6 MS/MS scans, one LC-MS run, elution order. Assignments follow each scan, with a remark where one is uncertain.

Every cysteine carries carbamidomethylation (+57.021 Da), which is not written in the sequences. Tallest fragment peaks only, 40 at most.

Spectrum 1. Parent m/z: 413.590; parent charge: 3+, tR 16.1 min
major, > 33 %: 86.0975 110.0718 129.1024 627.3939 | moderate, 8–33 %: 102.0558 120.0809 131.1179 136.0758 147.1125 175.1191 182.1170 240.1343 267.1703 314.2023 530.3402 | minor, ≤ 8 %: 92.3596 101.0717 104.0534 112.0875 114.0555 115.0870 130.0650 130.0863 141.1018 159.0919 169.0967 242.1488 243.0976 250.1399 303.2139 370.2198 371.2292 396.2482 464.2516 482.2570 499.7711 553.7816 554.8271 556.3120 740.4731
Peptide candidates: {"LQEKLPGAVKR": "90%"}
Modifications: none; Calculated monoisotopic mass: 1237.7507 Da
Ion assignments: imm. L/I = 86.0975, imm. Q = 101.0717, imm. E = 102.0558, imm. R-NH3 = 112.0875, y1+ = 175.1191, b2+ = 242.1488, y2+ = 303.2139, y6++ = 314.2023, internal EKL = 371.2292, b4-NH3+ = 482.2570, y5+ = 530.3402, y10-NH3++ = 554.8271, y6+ = 627.3939, y7+ = 740.4731

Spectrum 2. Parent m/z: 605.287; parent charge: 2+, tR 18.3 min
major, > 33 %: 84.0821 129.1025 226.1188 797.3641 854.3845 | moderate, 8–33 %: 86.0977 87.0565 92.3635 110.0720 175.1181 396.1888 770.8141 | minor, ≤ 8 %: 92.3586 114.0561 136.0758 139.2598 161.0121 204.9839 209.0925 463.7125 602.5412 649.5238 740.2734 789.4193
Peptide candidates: {"[Acetyl]-ANKGPSYGMSR": "70%"}
Ion assignments: imm. K-NH3 = 84.0821, imm. N = 87.0565, b1+ = 114.0561, imm. Y = 136.0758, y1+ = 175.1181, b4-NH3+ = 396.1888, y7+ = 797.3641, y8+ = 854.3845

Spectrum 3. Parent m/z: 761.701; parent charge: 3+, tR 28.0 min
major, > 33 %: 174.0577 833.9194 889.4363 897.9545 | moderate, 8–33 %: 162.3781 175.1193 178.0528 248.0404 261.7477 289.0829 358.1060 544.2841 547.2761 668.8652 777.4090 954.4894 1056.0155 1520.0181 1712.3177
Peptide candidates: {"[Acetyl]-MDSLQNSELHQSNVAQAGRR": "90%"}
Modifications: acetylation on the N-terminus; Calculated monoisotopic mass: 2282.0822 Da
Ion assignments: b1+ = 174.0577, y1+ = 175.1193, b2+ = 289.0829, b3-H2O+ = 358.1060, y12++ = 668.8652, y15++ = 833.9194, y16-NH3++ = 889.4363, y16++ = 897.9545, y17++ = 954.4894

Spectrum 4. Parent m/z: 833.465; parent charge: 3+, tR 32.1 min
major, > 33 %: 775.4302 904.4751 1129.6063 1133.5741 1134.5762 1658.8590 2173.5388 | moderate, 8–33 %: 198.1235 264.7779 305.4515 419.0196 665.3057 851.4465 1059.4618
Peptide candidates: {"KIAVAAASKPSVEITQEGETLSIR": "60%"}
Ion assignments: y7+ = 775.4302, y8+ = 904.4751, y10+ = 1133.5741, y10+ 13C = 1134.5762, y15+ = 1658.8590

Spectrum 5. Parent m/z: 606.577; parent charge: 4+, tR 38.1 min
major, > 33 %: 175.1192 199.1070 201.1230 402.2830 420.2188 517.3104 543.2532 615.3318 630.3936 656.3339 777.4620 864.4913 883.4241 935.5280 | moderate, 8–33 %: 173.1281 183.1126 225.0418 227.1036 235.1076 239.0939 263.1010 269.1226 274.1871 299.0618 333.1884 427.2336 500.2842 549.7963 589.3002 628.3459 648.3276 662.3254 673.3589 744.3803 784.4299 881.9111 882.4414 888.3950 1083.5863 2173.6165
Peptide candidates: unassigned

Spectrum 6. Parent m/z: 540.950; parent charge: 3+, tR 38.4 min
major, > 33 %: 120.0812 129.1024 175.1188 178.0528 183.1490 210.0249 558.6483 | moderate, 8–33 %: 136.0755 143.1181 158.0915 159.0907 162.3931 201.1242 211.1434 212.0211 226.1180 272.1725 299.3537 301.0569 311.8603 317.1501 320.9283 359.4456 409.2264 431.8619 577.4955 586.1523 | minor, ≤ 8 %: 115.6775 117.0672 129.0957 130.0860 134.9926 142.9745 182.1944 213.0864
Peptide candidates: not identified

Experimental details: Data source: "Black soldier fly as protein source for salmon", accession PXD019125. Taxonomy: Salmo salar. The study tested how diets with graded levels of black soldier fly larvae meal or paste, replacing part of the protein of a fishmeal and plant protein control diet, affect gut health, immune response and the skin mucus proteome of pre-smolt Atlantic salmon. Seven diets (two controls, three larvae meal levels, two larvae paste levels) were fed to triplicate tanks for seven weeks, and skin mucus from three fish per diet was analysed by label-free proteomics. For digestion, trypsin was used. Instrument used: Q Exactive. Fragmentation used: HCD.